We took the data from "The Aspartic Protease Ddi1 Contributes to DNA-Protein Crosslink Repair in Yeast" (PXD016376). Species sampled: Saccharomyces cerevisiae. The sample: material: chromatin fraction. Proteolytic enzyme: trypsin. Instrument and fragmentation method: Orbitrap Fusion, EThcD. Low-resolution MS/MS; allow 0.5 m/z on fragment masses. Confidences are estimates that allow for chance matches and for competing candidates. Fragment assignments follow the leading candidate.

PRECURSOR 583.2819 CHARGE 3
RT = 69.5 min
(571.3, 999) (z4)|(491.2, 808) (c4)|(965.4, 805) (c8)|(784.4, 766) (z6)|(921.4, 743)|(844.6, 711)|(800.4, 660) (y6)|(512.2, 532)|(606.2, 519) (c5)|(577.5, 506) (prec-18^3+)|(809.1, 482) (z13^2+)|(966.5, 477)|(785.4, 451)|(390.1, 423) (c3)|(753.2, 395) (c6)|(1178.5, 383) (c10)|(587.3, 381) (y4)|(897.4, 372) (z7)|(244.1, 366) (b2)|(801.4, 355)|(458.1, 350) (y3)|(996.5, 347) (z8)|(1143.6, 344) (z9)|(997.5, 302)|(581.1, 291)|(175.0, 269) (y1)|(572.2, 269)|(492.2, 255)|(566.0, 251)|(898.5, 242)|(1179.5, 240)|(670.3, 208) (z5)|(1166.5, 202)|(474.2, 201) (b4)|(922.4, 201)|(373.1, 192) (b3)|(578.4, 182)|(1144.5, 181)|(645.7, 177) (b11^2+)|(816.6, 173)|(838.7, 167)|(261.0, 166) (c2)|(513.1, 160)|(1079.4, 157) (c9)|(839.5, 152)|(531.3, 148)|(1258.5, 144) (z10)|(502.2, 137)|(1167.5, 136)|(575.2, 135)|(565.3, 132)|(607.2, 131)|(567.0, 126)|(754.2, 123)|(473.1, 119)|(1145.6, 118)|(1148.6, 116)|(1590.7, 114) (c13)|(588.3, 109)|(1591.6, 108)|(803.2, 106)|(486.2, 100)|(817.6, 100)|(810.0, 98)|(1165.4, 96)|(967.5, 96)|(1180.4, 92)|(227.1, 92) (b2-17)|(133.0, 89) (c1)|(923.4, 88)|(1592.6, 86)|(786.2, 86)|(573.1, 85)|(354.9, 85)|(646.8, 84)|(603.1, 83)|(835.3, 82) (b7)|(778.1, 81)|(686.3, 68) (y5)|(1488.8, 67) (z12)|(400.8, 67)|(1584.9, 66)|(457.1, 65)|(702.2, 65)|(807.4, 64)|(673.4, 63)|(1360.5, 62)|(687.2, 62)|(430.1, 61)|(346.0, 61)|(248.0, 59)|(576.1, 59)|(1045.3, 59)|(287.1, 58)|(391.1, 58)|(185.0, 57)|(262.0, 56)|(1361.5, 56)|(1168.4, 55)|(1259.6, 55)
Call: DQETDFVLNVEPWR, probability 99%
Calculated mass: 1746.8213 Da; Precursor error: +1.5 ppm; Intensity explained: 50%; Backbone bonds with an ion: 12 of 13; Protein match: 3-isopropylmalate dehydratase (LEU1, P07264); Location: 600-613; Measured neutral mass: 1746.824 Da; Residues the ladder does not order: P12-W13